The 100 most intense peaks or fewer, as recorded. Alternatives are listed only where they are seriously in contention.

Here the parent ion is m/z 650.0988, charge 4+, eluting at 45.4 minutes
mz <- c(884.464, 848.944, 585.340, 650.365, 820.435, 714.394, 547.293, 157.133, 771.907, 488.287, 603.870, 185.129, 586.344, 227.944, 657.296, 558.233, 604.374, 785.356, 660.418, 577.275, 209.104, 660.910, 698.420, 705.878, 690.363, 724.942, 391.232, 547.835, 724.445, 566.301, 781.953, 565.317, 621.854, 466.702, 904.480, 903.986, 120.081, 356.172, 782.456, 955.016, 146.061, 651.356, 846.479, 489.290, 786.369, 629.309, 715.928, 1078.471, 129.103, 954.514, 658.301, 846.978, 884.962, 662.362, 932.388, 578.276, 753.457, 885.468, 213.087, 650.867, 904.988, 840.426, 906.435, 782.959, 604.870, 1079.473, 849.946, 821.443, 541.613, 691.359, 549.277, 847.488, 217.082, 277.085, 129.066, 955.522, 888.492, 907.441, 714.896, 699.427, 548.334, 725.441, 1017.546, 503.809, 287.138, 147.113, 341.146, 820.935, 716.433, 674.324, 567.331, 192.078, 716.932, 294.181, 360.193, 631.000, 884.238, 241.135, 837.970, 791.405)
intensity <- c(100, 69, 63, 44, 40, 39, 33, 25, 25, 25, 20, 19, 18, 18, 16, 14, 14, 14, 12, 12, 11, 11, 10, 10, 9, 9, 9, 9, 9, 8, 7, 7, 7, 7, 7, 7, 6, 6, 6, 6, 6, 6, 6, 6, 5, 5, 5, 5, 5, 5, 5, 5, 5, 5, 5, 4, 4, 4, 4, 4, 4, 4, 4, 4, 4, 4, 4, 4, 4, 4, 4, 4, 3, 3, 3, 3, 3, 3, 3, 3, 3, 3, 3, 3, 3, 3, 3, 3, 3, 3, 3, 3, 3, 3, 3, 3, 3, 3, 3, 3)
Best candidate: ERGSFLTDEDQLLSPRPAPLLSR
Estimated probability: 0.90
Other candidates: -
Formula: C113H185N33O37; Precursor mass error: +2.0 ppm; Organism: Heterocephalus glaber; Observed mass: 2596.366 Da
Peaks accounted for:
  753.457 y7
  503.809 y9^2
  603.870 y11^2
  660.418 y12^2
  724.445 y13^2
  781.953 y14^2
  846.479 y15^2
  903.986 y16^2
  954.514 y17^2
  577.275 b5
  690.363 b6
  791.405 b7
  906.435 b8
  715.928 y13-NH3^2
  837.970 y15-NH3^2
  549.277 a5
  662.362 a6
  120.081 F immonium
  578.276 b5 iso1
  604.374 y11^2 iso1
  691.359 b6 iso1
  716.433 y13-NH3^2 iso1
  716.932 y13-NH3^2 iso2
  724.942 y13^2 iso1
  725.441 y13^2 iso2
  782.456 y14^2 iso1
  782.959 y14^2 iso2
  846.978 y15^2 iso1
  904.480 y16^2 iso1
  904.988 y16^2 iso2
  907.441 b8 iso1
  955.016 y17^2 iso1
  955.522 y17^2 iso2

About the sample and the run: The study covers Mus musculus and Heterocephalus glaber. The sample: extract: in-gel tryptic digest. Peptides were produced with trypsin as the protease. Precursors were fragmented using HCD; instrument: Orbitrap Exploris 480.